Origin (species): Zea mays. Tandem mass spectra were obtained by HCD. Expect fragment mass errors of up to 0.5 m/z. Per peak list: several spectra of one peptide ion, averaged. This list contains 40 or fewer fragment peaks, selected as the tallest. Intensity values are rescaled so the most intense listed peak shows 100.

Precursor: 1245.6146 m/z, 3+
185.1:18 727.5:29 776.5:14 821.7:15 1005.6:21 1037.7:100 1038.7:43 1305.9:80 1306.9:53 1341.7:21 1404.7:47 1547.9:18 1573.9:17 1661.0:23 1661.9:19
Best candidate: LEDLETFRPEEGMILANATSLGM(ox)YPNVDGTPIPK
Estimated probability: 0.55
Fragment assignments: 1037.7 is y10; 1404.7 is y13; 1038.7 is y10 M+1; 727.5 is y7; 1661.0 is b14; 1341.7 is b11-H2O; 1661.9 is b14 M+1; 1547.9 is b13